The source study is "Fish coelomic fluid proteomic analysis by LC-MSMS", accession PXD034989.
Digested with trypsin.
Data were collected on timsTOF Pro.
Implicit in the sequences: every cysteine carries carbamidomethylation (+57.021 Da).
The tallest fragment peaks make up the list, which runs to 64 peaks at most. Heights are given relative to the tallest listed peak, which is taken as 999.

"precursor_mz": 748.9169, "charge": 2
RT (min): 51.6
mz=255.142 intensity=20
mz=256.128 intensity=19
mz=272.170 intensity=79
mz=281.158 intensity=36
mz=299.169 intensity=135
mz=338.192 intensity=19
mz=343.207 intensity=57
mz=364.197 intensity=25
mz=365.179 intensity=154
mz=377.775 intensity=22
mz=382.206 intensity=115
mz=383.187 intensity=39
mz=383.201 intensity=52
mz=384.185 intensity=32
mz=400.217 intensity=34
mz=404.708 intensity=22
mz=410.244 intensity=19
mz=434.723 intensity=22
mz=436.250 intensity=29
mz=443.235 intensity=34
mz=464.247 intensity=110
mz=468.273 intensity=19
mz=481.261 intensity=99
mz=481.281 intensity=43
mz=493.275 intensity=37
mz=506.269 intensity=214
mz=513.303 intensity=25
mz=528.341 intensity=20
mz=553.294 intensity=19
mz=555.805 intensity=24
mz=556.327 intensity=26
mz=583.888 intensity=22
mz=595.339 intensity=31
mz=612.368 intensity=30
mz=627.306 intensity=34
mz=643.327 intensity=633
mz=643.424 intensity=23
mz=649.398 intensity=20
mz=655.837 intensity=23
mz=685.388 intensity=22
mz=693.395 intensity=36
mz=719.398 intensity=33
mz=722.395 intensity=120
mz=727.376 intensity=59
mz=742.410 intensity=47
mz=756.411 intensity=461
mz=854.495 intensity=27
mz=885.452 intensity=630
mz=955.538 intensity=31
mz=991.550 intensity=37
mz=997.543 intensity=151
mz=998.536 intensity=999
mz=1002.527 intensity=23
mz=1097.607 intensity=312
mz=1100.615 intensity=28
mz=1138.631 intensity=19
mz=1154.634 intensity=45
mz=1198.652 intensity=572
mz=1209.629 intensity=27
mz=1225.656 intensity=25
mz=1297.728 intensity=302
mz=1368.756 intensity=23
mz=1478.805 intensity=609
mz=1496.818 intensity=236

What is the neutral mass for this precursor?
The m/z less the proton mass (1.00728), all multiplied by 2, is 1495.819 Da.

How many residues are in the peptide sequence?
Number of residues: 13.

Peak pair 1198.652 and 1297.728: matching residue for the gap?
The gap equals 99.076 and corresponds to valine (V), which has a residue mass of 99.068.

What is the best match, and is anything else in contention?
QAVTVLELHYAPR
Estimated confidence: secure, 99%
Could also be: none found

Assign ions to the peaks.
y2 +PR: 272.170
y3 +A: 343.207
y4 +Y: 506.269
y5 +H: 643.327
y6 +L: 756.411
y7 +E: 885.452
y8 +L: 998.536
y9 +V: 1097.607
y10 +T: 1198.652
y11 +V: 1297.728
y12 +A: 1368.756
b3 +QAV: 299.169
b4 +T: 400.217
b6 +VL: 612.368
b8 +EL: 854.495
b9 +H: 991.550
b11 +YA: 1225.656
y2-NH3: 255.142
b3-H2O: 281.158
b4-H2O: 382.206
b4-NH3: 383.187
b6-NH3: 595.339
p: 1496.818
LELH internal: 493.275

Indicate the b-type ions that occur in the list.
b3, b4, b6, b8, b9 and b11.

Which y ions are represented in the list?
y2, y3, y4, y5, y6, y7, y8, y9, y10, y11 and y12.

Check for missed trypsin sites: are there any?
The peptide contains none.

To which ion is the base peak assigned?
Assignment for m/z 998.536: y8, i.e. the last 8 residues (LELHYAPR), charge 1+.